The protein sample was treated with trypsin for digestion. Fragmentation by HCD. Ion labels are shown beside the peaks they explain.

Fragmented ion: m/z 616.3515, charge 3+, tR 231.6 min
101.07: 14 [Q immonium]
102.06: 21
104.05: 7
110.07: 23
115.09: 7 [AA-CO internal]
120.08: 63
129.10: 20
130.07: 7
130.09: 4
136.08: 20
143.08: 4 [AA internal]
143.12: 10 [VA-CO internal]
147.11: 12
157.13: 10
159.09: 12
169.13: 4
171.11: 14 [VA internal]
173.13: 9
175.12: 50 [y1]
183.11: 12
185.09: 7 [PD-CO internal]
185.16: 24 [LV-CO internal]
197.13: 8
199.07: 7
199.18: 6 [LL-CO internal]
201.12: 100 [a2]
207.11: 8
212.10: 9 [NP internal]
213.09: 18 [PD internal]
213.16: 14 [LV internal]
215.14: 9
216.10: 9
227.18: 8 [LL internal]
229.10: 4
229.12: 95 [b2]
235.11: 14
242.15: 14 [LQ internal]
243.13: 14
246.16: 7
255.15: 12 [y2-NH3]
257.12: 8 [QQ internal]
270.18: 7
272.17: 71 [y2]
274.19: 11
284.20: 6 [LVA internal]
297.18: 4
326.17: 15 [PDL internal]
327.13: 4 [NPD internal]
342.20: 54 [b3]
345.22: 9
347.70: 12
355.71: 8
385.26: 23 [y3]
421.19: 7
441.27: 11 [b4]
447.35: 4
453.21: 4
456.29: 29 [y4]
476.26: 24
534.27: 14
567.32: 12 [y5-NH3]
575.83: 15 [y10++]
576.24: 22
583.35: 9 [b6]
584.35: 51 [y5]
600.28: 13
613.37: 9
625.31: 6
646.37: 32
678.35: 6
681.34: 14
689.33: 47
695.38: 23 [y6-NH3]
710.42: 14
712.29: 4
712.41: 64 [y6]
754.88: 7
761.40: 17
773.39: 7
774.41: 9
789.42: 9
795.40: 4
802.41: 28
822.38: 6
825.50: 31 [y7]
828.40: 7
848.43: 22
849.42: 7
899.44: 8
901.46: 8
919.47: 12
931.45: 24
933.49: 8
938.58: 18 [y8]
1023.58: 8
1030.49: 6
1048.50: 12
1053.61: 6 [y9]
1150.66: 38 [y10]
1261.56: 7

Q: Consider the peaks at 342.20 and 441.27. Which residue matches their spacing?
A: Spacing 99.07 -> valine (V), residue mass 99.07.

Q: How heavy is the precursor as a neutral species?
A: The neutral mass is 1846.033 Da, from (m/z − 1.00728) × 3.

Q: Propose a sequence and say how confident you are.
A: {"DLLVAANPDLLQQALPR": 0.99}

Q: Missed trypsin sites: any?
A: No, none.